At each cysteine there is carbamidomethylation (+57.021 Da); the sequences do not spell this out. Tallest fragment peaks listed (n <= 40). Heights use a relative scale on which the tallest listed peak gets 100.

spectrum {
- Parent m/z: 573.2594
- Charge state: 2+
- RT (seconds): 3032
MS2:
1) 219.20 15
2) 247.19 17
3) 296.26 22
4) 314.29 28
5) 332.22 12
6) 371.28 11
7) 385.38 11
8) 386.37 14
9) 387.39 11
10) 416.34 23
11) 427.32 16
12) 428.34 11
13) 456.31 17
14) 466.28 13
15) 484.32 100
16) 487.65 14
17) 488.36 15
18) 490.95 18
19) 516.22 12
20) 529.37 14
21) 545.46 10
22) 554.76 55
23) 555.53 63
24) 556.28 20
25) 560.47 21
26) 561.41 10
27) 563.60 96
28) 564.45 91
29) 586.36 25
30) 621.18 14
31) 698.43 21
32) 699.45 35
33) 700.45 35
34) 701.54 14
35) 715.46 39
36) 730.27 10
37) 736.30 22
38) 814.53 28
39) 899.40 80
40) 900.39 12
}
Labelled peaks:
* 621.18 = y5
* 736.30 = y6
* 899.40 = y7
* 247.19 = b2
* 219.20 = a2
* 900.39 = y7 M+1
Interpretation: VFYDTESER, good
Mods: none; Elemental formula: C50H72N12O19; Precursor error: +0.5 ppm; Measured neutral mass: 1144.504 Da

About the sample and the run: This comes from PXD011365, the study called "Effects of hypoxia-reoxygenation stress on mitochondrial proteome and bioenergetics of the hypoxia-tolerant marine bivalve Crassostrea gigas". The sample comes from Magallana gigas. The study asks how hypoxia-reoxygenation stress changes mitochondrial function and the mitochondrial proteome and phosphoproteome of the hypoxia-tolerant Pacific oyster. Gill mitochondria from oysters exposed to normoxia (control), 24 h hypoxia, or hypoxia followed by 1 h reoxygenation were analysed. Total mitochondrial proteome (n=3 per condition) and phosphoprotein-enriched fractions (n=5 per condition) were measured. The sample: material: gill mitochondria; extract: phosphoprotein-enriched mitochondrial proteins. The enzyme used for digestion was trypsin. Fragment ions were generated by CID. Expect fragment mass errors of up to 0.5 m/z.